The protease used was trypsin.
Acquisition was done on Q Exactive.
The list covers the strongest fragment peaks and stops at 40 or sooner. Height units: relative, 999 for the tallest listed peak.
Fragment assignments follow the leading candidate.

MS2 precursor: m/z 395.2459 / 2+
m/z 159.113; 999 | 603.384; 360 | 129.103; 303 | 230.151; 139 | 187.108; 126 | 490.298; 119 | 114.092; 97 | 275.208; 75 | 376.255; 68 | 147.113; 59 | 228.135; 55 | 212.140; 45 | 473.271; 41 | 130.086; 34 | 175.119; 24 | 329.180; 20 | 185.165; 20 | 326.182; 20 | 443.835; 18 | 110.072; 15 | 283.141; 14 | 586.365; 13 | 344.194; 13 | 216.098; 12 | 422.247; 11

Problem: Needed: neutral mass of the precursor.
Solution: The value is 788.477 Da, the product of (m/z − 1.00728) and 2.

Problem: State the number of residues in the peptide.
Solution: Length: 7 residues.

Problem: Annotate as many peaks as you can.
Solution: y1-H2O 129.103; y1-NH3 130.086; y1 147.113; a2 159.113; b2 187.108; internal TK-H2O 212.140; internal NT 216.098; internal LN 228.135; internal TK 230.151; y2 275.208; internal NTK-H2O 326.182; internal LNT 329.180; internal NTK 344.194; y3 376.255; y4-NH3 473.271; y4 490.298; y5 603.384

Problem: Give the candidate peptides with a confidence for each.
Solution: SVLNTKK, very high

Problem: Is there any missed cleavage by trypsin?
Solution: 1 in total, after K6.

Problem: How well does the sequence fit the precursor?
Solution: Calc. m/z 395.2451, error +2.1 ppm.

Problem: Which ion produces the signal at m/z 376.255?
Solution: m/z 376.255 is assigned as y3, that is, the last 3 residues (TKK), charge 1+.